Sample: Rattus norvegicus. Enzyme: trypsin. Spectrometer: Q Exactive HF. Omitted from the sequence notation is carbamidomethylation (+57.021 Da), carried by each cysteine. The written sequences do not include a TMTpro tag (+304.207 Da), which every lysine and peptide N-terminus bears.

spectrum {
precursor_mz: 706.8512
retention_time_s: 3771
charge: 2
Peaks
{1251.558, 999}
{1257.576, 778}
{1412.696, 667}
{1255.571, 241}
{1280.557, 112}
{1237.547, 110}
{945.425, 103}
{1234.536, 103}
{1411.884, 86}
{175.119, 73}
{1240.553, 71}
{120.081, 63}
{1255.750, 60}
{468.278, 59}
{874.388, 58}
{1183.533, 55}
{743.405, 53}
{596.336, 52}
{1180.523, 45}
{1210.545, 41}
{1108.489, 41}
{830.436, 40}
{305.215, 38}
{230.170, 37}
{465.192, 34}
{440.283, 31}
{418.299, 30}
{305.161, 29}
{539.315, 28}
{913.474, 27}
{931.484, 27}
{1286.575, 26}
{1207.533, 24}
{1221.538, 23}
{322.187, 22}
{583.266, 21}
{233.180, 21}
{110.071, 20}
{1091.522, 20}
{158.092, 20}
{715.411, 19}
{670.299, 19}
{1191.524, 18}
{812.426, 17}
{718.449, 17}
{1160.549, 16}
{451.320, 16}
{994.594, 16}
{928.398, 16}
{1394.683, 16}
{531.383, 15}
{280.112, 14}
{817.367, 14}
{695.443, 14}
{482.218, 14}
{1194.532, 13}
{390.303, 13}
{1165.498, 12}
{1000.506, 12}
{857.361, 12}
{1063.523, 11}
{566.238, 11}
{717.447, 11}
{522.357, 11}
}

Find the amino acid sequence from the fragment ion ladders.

The precursor ion (m/z 706.8512, charge 2+) has a neutral mass of 1411.688 Da.

y series, read from the C-terminus, starting from water plus a proton (19.018):
y1 175.119: +156.101 = R
y2 322.187: +147.068 = F
y3 482.218: +160.031 = C(+57.02)
y4 583.266: +101.048 = T
y5 670.299: +87.033 = S
y6 817.367: +147.068 = F
y7 874.388: +57.021 = G
y8 945.425: +71.037 = A
Beyond the last y ion, up to the whole peptide (MH+): 467.27 = Y with the terminal +304.21

b ions read from the N-terminal end; the starting point is a proton (1.007):
b1 468.278: +467.271 = Y with the terminal +304.21
b2 539.315: +71.037 = A
b3 596.336: +57.021 = G
b4 743.405: +147.069 = F
b5 830.436: +87.031 = S
b6 931.484: +101.048 = T
b7 1091.522: +160.038 = C(+57.02)
The last b ion falls 303.16 short of MH+ minus water, which corresponds to a gap that may be F + R (this step gives no order)

The sequence assigned to this spectrum is YAGFSTCFR, and its computed mass is 1411.688 Da.

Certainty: 0.99
Interpreted peaks:
120.081  immonium F
158.092  y1-NH3
175.119  y1
305.161  y2-NH3
305.215  cleaved tag
322.187  y2
440.283  a1
465.192  y3-NH3
468.278  b1
482.218  y3
539.315  b2
566.238  y4-NH3
583.266  y4
596.336  b3
670.299  y5
715.411  a4
743.405  b4
812.426  b5-H2O
817.367  y6
830.436  b5
857.361  y7-NH3
874.388  y7
913.474  b6-H2O
928.398  y8-NH3
931.484  b6
945.425  y8
1063.523  a7
1091.522  b7
1412.696  precursor